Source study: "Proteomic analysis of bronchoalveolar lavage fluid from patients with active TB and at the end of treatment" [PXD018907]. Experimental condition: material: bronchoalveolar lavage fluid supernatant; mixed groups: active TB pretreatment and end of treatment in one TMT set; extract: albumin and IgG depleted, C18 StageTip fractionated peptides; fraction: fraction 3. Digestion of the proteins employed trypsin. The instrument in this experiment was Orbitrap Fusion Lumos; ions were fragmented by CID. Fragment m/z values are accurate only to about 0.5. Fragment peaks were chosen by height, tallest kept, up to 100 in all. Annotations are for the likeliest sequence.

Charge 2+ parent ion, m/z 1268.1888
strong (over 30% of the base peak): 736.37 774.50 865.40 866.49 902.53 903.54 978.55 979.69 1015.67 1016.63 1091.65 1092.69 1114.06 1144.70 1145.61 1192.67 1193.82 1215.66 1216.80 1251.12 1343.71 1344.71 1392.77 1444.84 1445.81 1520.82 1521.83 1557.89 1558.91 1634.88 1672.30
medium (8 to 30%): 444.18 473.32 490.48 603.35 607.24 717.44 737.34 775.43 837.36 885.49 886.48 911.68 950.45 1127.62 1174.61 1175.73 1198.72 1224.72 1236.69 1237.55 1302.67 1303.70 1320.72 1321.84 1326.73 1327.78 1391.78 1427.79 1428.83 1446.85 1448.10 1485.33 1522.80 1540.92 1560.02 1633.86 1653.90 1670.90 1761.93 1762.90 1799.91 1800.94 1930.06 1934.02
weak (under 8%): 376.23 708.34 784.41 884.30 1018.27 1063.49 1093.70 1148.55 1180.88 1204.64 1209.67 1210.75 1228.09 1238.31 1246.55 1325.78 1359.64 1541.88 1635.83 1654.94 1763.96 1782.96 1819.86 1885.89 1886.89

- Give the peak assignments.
  376.23 = y1 +K[+229.1629] | 490.48 = y2 +N | 603.35 = y3 +I | 717.44 = y4 +N | 774.50 = y5 +G | 902.53 = y6 +Q | 1015.67 = y7 +I | 1144.70 = y8 +E | 1215.66 = y9 +A | 1343.71 = y10 +Q | 1444.84 = y11 +T | 1557.89 = y12 +L | 1670.90 = y13 +L | 1799.91 = y14 +E | 444.18 = b2 +[+229.1629]-DV | 607.24 = b3 +Y | 736.37 = b4 +E | 865.40 = b5 +E | 978.55 = b6 +L | 1091.65 = b7 +L | 1192.67 = b8 +T | 1320.72 = b9 +Q | 1391.78 = b10 +A | 1520.82 = b11 +E | 1633.86 = b12 +I | 1761.93 = b13 +Q | 473.32 = y2-NH3 | 885.49 = y6-NH3 | 1127.62 = y8-NH3 | 1198.72 = y9-NH3 | 1325.78 = y10-H2O | 1326.73 = y10-NH3 | 1427.79 = y11-NH3 | 1540.92 = y12-NH3 | 1653.90 = y13-NH3 | 1782.96 = y14-NH3 | 1174.61 = b8-H2O | 1302.67 = b9-H2O | 1303.70 = b9-NH3 | 1800.94 = b14-H2O | 708.34 = a4 | 950.45 = a6 | 1063.49 = a7 | 737.34 = b4 M+1 | 775.43 = y5 M+1 | 866.49 = b5 M+1 | 886.48 = y6-NH3 M+1 | 903.54 = y6 M+1 | 979.69 = b6 M+1 | 1016.63 = y7 M+1 | 1145.61 = y8 M+1 | 1327.78 = y10-NH3 M+1 | 1428.83 = y11-NH3 M+1 | 1521.83 = b11 M+1 | 1541.88 = y12-NH3 M+1 | 1654.94 = y13-NH3 M+1

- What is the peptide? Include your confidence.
  [+229.1629]-DVYEELLTQAEIQGNINK[+229.1629]
Reliability: 99%

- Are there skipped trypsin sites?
  Missed cleavages: none.